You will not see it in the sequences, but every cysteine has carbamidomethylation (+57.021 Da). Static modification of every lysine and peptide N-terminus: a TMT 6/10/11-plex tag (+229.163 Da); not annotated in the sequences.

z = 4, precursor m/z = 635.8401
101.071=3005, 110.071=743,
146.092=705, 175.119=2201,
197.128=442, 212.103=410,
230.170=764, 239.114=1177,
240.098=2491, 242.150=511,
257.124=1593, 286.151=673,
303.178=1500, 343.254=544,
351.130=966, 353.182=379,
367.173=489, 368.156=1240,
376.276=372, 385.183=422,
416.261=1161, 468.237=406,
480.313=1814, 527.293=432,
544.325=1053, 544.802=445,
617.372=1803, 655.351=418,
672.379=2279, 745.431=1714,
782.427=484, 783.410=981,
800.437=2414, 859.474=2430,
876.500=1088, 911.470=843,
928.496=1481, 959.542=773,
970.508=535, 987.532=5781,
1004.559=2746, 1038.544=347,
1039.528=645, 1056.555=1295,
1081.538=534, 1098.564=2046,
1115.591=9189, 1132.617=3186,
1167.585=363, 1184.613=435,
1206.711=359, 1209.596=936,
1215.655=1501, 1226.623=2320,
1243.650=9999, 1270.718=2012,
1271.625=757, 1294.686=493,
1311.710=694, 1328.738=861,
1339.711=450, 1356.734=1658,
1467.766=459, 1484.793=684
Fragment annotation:
175.119 → y1
303.178 → y2
416.261 → y3
544.325 → y4
672.379 → y5
800.437 → y6
928.496 → y7
1056.555 → y8
1184.613 → y9
343.254 → b1
480.313 → b2
617.372 → b3
745.431 → b4
859.474 → b5
987.532 → b6
1115.591 → b7
1243.650 → b8
1356.734 → b9
1484.793 → b10
286.151 → y2-NH3
527.293 → y4-NH3
655.351 → y5-NH3
783.410 → y6-NH3
911.470 → y7-NH3
1039.528 → y8-NH3
1167.585 → y9-NH3
970.508 → b6-NH3
1098.564 → b7-NH3
1226.623 → b8-NH3
1339.711 → b9-NH3
1467.766 → b10-NH3
959.542 → a6
1215.655 → a8
1328.738 → a9
242.150 → int(QI)
257.124 → int(QQ)
385.183 → int(QQQ)
101.071 → imm Q
110.071 → imm H
230.170 → intact tag
Matches:
1) LHHQNQQQIQQQQQQLQR 99%
Modified residues: only the fixed ones | Calculated monoisotopic mass: 2539.3319 Da | Share of listed intensity explained: 75% | Protein match: Mediator of RNA polymerase II transcription subunit 15 (MED15, Q96RN5) | Organism: Homo sapiens | Stretches of unproven order: none

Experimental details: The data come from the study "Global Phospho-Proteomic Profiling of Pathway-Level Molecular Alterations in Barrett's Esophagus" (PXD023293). The sample was taken from Homo sapiens. The proteins were cleaved with trypsin. The instrument in this experiment was Q Exactive HF-X. The peak lists were processed by MaxQuant, which moves fragments of known charge to their 1+ m/z.